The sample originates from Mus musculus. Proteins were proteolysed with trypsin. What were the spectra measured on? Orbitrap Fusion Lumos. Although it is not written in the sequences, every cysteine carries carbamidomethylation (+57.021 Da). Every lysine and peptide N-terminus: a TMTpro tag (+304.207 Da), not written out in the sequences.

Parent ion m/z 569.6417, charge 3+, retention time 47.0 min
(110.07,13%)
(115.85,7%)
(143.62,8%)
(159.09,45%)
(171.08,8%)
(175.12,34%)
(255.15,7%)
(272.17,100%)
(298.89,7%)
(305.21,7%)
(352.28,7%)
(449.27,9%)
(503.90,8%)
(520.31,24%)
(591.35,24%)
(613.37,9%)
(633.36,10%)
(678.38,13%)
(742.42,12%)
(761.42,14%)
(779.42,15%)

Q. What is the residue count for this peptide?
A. Peptide length = 13 residues.

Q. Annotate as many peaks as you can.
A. 159.09 immonium W; 175.12 y1; 255.15 y2-17; 272.17 y2; 305.21 tag ion; 449.27 b2; 520.31 b3; 591.35 b4; 613.37 y5; 678.38 b5; 742.42 y6; 761.42 b6-18; 779.42 b6

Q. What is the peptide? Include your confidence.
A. GSAASTWELLDPR [99%]